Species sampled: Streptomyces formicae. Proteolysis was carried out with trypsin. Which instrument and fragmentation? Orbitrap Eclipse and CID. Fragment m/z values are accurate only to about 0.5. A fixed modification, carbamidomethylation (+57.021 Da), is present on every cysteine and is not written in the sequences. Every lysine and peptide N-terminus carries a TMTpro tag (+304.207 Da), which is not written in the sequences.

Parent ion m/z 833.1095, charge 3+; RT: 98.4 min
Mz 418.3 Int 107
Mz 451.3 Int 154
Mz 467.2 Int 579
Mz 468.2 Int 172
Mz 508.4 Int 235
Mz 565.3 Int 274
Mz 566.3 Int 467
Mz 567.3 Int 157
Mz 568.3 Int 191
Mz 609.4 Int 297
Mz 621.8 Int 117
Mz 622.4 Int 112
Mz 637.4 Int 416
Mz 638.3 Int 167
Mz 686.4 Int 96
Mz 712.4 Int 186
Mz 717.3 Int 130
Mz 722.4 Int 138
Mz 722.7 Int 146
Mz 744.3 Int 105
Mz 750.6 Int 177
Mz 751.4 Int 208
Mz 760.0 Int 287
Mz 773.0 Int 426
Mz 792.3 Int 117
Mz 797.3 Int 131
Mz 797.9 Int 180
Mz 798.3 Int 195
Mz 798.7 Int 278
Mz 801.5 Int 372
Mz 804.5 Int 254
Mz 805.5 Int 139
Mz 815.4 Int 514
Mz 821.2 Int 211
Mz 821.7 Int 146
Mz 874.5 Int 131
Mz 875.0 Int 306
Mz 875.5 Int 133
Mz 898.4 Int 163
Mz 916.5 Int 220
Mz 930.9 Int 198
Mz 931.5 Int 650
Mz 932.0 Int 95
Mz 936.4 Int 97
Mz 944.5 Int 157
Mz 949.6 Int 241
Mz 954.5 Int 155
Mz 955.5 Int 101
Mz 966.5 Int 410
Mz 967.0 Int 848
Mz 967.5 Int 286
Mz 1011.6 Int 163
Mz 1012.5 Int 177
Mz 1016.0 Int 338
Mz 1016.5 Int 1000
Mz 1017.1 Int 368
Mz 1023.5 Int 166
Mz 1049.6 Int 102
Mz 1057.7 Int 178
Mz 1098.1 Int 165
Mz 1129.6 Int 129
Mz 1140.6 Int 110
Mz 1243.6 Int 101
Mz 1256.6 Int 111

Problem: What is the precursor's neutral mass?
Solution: Result 2496.307 Da; calc: (m/z − 1.00728) × 3.

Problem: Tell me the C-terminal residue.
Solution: Arginine, symbol R.

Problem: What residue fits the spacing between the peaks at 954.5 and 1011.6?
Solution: The gap comes to 57.1. The residue that fits is glycine (G), residue mass 57.0.

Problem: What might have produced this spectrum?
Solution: ILEGSPEVLDEGGFLAVYER (very strong, 99%)

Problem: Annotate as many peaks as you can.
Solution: 1016.5 is b17^2 | 967.0 is b16^2 | 467.2 is y3 | 566.3 is y4 | 637.4 is y5 | 804.5 is b5 | 930.9 is b15^2 | 1012.5 is b7-18 | 750.6 is y6 | 468.2 is y3 M+1 | 638.3 is y5 M+1 | 1011.6 is y9 | 567.3 is y4 M+1 | 954.5 is y8 | 805.5 is b5 M+1 | 874.5 is b14^2 | 717.3 is b4 | 1129.6 is b8 | 1140.6 is y10 | 418.3 is b1 | 955.5 is y8 M+1

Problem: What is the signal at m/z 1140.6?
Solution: The ion y10 gives the peak at m/z 1140.6; it corresponds to the last 10 residues (EGGFLAVYER), charge 1+.